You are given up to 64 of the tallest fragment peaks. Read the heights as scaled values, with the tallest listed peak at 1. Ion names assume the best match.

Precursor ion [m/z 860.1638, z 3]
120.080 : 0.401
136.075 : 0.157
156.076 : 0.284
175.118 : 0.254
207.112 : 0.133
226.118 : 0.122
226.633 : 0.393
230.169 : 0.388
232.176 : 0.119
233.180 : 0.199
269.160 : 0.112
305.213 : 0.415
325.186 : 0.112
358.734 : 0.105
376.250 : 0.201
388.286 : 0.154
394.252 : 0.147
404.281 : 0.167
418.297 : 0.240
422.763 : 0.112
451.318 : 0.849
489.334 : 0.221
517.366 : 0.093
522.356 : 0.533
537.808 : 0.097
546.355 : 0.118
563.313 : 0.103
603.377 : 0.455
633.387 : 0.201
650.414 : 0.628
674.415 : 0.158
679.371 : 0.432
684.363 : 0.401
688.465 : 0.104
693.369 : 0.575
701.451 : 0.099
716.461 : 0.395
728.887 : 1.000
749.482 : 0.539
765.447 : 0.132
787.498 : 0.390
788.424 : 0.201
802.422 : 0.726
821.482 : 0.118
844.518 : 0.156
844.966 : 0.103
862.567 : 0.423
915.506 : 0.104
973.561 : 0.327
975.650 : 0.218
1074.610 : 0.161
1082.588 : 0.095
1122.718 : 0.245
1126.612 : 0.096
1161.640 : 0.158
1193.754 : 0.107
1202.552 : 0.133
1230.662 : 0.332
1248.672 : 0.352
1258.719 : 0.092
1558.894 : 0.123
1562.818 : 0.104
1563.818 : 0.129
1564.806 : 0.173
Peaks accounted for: 451.318 = y1+ +K(+304.21); 522.356 = y2+ +A; 650.414 = y3+ +Q; 749.482 = y4+ +V; 862.567 = y5+ +L; 975.650 = y6+ +L; 1122.718 = y7+ +F; 1193.754 = y8+ +A; 376.250 = b1+ +(+304.21)-A; 489.334 = b2+ +I; 603.377 = b3+ +N; 716.461 = b4+ +I; 787.498 = b5+ +A; 844.518 = b6+ +G; 973.561 = b7+ +E; 1074.610 = b8+ +T; 1161.640 = b9+ +S; 1248.672 = b10+ +S; 693.369 = b11++ +H; 728.887 = b12++ +A; 802.422 = b13++ +F; 915.506 = b15++ +LL; 633.387 = y3-NH3+; 1230.662 = b10-H2O+; 684.363 = b11-H2O++; 688.465 = a4+; 120.080 = Imm-F; 305.213 = tag ion
Peptide matches:
  (+304.21)-AINIAGETSSHAFLLVQAK(+304.21): very strong
Mods: a TMTpro tag on the N-terminus and a TMTpro tag on K19
Precursor mass error: -3.1 ppm
Explained intensity: 65%
Bonds covered: 18 of 18
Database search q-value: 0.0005
Protein: Titin (Ttn, A2ASS6)
Taxon: Mus musculus
Residues the ladder does not order: none

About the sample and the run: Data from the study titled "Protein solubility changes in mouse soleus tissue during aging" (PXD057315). In terms of species, the sample is from Mus musculus. The sample: run type: fraction series; material: soleus muscle; fraction: 30. Protein digestion was performed with trypsin. Mass spectrometer: Orbitrap Exploris 480. Fragmentation method: HCD.